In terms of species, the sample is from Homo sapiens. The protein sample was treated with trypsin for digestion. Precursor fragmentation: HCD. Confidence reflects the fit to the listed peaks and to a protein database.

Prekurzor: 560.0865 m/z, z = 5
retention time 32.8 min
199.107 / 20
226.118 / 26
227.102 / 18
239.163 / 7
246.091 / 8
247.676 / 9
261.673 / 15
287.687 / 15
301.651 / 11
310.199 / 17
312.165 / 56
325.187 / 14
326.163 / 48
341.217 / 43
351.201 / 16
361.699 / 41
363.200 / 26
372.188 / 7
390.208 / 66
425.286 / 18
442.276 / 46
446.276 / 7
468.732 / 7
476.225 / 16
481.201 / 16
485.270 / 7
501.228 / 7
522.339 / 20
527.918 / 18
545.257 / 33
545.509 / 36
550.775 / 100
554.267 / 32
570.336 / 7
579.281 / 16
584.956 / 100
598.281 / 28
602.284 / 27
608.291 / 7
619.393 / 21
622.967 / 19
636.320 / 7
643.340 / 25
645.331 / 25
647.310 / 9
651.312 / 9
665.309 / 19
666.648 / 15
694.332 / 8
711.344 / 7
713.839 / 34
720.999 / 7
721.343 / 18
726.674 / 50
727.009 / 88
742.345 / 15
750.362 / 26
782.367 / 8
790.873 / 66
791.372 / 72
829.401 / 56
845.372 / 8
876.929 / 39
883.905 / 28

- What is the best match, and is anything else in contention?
  KKPPPAPEGKGEPGPNDVRGGEPDGSAR 99%

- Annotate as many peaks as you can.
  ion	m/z
y4	390.208
y6	602.284
y6++	301.651
y9	845.372
y11++	550.775
y12++	608.291
y13++	665.309
y14++	713.839
y14+++	476.225
y15++	742.345
y16++	790.873
y18++	883.905
y20+++	651.312
y21+++	694.332
y22+++	726.674
y23+++	750.362
b6	619.393
b6++	310.199
y16-NH3++	782.367
int. PPPA	363.200
int. EGKG	372.188
int. PGPND	481.201
int. PEGKGE	598.281
y22+++ isotope	727.009
y16++ isotope	791.372